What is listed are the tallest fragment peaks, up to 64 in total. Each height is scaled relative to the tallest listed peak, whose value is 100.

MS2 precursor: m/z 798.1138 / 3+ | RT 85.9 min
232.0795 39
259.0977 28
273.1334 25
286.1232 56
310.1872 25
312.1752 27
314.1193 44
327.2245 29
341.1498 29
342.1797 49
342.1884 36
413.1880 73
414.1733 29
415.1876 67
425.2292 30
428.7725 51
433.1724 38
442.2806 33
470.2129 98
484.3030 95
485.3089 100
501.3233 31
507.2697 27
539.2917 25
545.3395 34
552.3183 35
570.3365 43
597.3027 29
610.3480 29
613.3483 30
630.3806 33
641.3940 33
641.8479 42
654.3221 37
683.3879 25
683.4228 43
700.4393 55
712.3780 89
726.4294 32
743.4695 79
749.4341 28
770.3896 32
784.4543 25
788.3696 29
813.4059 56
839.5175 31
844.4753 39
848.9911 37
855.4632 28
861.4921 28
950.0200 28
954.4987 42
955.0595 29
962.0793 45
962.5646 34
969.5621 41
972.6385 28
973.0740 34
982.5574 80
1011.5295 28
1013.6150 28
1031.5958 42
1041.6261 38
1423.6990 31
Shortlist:
#1 C[Pyro-carbamidomethyl]GIVGAIAQRDVAEILLEGLRR | 40%
Neutral mass: 2391.320 Da
Fragment ions: 485.3089 [y8++]; 470.2129 [b5]; 484.3030 [y4-NH3]; 413.1880 [b4]; 286.1232 [a3]; 428.7725 [y7++]; 962.0793 [y17++]; 314.1193 [b3]; 1031.5958 [y19-NH3++]; 654.3221 [b7]; 630.3806 [y5]; 726.4294 [y6-NH3]; 501.3233 [y4]; 839.5175 [y7-NH3]; 1423.6990 [b14]; 613.3483 [y5-NH3]; 861.4921 [y15-NH3++]; 683.3879 [y12-H2O++]

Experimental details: Proteolysis: trypsin.